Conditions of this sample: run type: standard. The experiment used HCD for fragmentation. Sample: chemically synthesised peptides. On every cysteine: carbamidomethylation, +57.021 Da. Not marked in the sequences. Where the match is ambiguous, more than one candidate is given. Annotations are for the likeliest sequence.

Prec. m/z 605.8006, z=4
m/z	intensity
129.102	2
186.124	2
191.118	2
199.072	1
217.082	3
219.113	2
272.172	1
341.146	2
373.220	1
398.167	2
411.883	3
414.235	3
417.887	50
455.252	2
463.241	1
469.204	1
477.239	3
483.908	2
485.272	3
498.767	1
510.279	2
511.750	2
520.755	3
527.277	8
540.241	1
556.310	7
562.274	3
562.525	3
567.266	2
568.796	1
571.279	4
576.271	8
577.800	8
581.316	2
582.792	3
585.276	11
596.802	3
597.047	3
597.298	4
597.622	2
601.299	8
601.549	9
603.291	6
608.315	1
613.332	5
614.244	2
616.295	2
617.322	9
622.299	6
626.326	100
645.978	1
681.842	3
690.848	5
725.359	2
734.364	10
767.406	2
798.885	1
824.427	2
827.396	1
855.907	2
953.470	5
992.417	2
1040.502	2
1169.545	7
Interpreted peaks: 272.172 y2 +PR | 373.220 y3 +T | 510.279 y4 +H | 581.316 y5 +A | 455.252 y9++ | 498.767 y10++ +S | 527.277 y11++ +G | 577.800 y12++ +T | 626.326 y13++ +P | 417.887 y13+++ | 690.848 y14++ +E | 734.364 y15++ +S | 798.885 y16++ +E | 827.396 y17++ +G | 855.907 y18++ +G | 603.291 y19+++ +P | 622.299 y20+++ +G | 645.978 y21+++ +A | 186.124 b2 +GK | 414.235 b4 +VE | 485.272 b5 +A | 556.310 b6 +A | 613.332 b7 +G | 767.406 b9 +PG | 824.427 b10 +G | 953.470 b11 +E | 477.239 b11++ | 1040.502 b12 +S | 520.755 b12++ | 1169.545 b13 +E | 585.276 b13++ | 568.796 y12-H2O++ | 617.322 y13-H2O++ | 681.842 y14-H2O++ | 725.359 y15-H2O++ | 511.750 b12-H2O++ | 576.271 b13-H2O++ | 601.299 prec-H2O++++ | 601.549 prec-NH3++++ | 199.072 ES-H2O internal | 217.082 ES internal | 341.146 PGGE internal
Ranking:
- GKVEAAGPGGESEPTGSGGTLAHTPR, 0.99
Error: +0.2 ppm
Matched intensity: 87%
Precursor neutral mass: 2419.173 Da